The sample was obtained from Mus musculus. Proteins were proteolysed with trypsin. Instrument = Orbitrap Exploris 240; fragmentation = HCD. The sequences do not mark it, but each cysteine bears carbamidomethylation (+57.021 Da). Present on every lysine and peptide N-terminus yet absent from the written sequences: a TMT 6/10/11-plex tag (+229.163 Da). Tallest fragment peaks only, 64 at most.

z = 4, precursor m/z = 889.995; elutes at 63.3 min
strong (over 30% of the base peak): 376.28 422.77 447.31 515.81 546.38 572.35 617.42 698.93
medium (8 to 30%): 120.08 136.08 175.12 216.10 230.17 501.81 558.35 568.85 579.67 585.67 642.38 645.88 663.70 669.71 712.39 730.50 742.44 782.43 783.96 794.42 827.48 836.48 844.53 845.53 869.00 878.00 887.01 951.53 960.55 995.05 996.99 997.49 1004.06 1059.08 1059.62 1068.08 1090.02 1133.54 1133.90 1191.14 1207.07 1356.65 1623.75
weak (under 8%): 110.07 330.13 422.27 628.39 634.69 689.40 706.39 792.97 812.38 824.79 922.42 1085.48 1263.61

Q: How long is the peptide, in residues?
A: Its length is 26 residues.

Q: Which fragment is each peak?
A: 376.28 y1, 447.31 y2, 546.38 y3, 617.42 y4, 730.50 y5, 845.53 y6, 960.55 y7, 1059.62 y8, 568.85 b6++, 642.38 b7++, 698.93 b8++, 742.44 b9++, 792.97 b10++, 836.48 b11++, 887.01 b12++, 1004.06 b14++, 669.71 b14+++, 1068.08 b15++, 712.39 b15+++, 783.96 b10-H2O++, 827.48 b11-H2O++, 878.00 b12-H2O++, 951.53 b13-H2O++, 995.05 b14-H2O++, 1059.08 b15-H2O++, 1191.14 b17-H2O++, 216.10 internal-SQ, 330.13 internal-VDD, 110.07 Imm-H, 120.08 Imm-F, 136.08 Imm-Y, 230.17 tag ion

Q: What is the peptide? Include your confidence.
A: GKQIHNFISTSTFSQYTVVDDIAVAK (99%)
Looks chimeric with: KAADWLFSADVNRPPGSTVYTCMLNQR (4+, m/z 889.71): 175.12 y1, 844.53 b4, 922.42 y7, 1085.48 y8, 1623.75 y14